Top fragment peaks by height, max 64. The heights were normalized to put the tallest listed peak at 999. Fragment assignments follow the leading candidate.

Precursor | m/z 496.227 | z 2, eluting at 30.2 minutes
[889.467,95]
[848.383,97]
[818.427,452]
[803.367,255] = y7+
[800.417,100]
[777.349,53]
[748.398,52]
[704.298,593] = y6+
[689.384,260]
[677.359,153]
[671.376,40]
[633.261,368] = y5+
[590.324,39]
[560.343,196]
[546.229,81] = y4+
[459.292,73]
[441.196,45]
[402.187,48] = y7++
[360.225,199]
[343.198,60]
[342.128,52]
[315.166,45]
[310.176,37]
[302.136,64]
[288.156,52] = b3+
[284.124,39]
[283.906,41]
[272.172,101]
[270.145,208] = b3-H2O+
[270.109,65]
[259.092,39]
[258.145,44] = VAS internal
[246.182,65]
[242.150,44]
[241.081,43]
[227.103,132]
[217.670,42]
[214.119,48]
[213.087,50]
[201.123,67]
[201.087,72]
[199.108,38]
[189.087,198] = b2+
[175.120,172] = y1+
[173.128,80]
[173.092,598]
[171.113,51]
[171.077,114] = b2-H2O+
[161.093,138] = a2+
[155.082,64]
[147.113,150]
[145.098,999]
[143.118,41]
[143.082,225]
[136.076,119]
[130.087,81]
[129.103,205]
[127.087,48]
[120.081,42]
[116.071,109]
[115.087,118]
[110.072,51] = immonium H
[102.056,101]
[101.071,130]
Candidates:
1. STVASCMHR - firm
Mods: none | Molecular formula: C38H66N14O13S2 | Theoretical neutral mass: 990.4375 Da | Share of listed intensity explained: 27% | Backbone bonds with an ion: 5 of 8 | From protein: Calcium/calmodulin-dependent protein kinase type II subunit alpha (CAMK2A, Q9UQM7) | Observed mass: 990.439 Da | Order not fixed by the main ion series: S1-T2, C6-H8

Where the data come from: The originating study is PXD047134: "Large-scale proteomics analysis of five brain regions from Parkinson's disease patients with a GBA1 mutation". Material from Homo sapiens was analysed. Sample details: material: brain tissue; clinical group: idiopathic Parkinson's disease. The proteins were cleaved with trypsin. The mass spectrometer used was Q Exactive HF, with HCD as the fragmentation method.